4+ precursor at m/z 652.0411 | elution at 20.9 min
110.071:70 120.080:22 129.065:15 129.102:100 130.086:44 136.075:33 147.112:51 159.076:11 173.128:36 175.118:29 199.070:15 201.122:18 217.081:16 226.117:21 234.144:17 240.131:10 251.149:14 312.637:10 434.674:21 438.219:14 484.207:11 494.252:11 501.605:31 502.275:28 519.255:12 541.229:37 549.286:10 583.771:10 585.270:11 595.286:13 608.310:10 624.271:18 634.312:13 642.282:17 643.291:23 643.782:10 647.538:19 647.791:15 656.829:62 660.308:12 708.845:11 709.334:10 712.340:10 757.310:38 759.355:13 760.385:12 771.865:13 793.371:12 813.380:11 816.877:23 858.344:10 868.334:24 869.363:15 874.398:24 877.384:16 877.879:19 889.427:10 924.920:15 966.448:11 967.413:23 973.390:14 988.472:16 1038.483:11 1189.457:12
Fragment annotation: 110.071: imm H | 129.102: y1-H2O | 130.086: y1-NH3 | 147.112: y1 | 234.144: y2 | 312.637: b6-H2O(2+) | 519.255: y10(2+) | 541.229: b5 | 549.286: y5 | 583.771: y11(2+) | 624.271: b6-H2O | 642.282: b6 | 643.291: y12-H2O(2+) | 643.782: y12-NH3(2+) | 647.538: precursor-H2O(4+) | 647.791: precursor-NH3(4+) | 708.845: y13(2+) | 757.310: b7 | 816.877: y15(2+) | 858.344: b8 | 874.398: y16(2+) | 924.920: y17(2+) | 973.390: b9 | 1189.457: b11
Sequences that fit:
1. (-17.03)-QRGSETDTDSEIHESASDKDSLSK 0.90
Modifications: cyclisation to pyroglutamate on the N-terminus
Molecular formula: C103H165N31O48
Error: -2.7 ppm
Share of listed intensity explained: 46%
Cleavages seen: 11 of 23
Species: Homo sapiens
Measured neutral mass: 2604.135 Da
Residues the ladder does not order: Q1-E5, S10-E11, I12-H13, S15-K19, D20-L22

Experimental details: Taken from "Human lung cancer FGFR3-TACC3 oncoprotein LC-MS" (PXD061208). Taxonomy: Homo sapiens. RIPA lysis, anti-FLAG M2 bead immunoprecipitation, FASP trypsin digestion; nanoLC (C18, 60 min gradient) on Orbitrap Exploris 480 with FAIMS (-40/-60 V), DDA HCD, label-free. Conditions of this sample: strain: A549; material: cell lysate immunoprecipitate; extract: anti-FLAG immunoprecipitation. The proteins were cleaved with trypsin. The instrument in this experiment was Orbitrap Exploris 480; ions were fragmented by HCD.